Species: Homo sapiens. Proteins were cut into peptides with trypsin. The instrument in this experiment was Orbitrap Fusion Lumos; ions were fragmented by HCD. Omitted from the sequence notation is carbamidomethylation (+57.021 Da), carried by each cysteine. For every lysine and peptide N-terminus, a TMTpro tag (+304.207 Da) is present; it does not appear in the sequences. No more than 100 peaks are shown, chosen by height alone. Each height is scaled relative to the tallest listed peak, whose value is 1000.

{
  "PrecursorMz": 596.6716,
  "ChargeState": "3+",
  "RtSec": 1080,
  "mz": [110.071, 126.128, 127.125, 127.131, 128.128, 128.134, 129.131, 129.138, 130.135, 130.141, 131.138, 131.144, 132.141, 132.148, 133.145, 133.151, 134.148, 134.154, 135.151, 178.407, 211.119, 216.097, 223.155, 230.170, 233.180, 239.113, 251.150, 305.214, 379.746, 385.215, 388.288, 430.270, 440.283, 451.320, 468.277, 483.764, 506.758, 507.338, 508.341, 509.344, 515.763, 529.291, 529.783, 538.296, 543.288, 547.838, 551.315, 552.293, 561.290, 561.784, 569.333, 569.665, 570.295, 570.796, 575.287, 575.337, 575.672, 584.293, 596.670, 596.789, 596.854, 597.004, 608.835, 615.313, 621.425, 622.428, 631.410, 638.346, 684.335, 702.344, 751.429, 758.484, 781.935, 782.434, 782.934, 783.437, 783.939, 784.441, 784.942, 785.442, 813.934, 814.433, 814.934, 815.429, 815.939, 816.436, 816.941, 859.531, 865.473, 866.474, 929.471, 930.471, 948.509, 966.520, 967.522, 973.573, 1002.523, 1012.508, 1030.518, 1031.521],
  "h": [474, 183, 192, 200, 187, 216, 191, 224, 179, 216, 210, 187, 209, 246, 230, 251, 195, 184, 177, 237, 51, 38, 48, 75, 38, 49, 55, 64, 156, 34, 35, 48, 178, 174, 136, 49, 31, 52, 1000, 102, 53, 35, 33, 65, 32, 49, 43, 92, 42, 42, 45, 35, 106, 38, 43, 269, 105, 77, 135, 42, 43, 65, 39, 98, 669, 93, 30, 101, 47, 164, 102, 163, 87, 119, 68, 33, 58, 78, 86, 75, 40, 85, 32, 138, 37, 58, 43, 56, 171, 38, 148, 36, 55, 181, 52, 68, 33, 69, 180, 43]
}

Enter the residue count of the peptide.
Length: 10 residues.

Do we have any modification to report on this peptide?
Yes. The peptide carries the following: oxidation on M2.

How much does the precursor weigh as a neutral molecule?
1786.993 Da; that is (m/z − 1.00728) times 3.

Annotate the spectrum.
ion	m/z
y1	451.320
y2	508.341
y3	621.425
y4	758.484
y4^2+	379.746
y5	859.531
y5^2+	430.270
y6	973.573
b1	468.277
b2	615.313
b3	702.344
b4	815.429
b5	929.471
b6	1030.518
b7^2+	584.293
b2-CH4SO	551.315
b3-CH4SO	638.346
b3-H2O	684.335
b4-CH4SO	751.429
b5-CH4SO	865.473
b6-CH4SO	966.520
b6-H2O	1012.508
b7-H2O^2+	575.287
a1	440.283
a6	1002.523
prec-CH4SO^3+	575.337
prec^3+	596.670
internal TH-CO	211.119
internal NT	216.097
internal HL-CO	223.155
internal TH	239.113
internal HL	251.150
imm H	110.071
whole tag	305.214
reporter ion	126.128
reporter ion	127.125
reporter ion	127.131
reporter ion	128.128
reporter ion	128.134
reporter ion	129.131
reporter ion	129.138
reporter ion	130.135
reporter ion	130.141
reporter ion	131.138
reporter ion	131.144
reporter ion	132.141
reporter ion	132.148
reporter ion	133.145
reporter ion	133.151
reporter ion	134.148
reporter ion	134.154
reporter ion	135.151
y2 13C	509.344
prec-CH4SO^3+ 13C	575.672
prec^3+ 13C	597.004
y3 13C	622.428
b4 13C	816.436
b5-CH4SO 13C	866.474
b5 13C	930.471
b6-CH4SO 13C	967.522
b6 13C	1031.521

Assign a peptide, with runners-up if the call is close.
* YM(+15.99)SINTHLGK, very high, 99%

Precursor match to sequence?
The calculated m/z equals 596.6705; accordingly, the error equals +1.8 ppm.

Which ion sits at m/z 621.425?
The m/z 621.425 peak is y3, meaning the last 3 residues (LGK), charge 1+.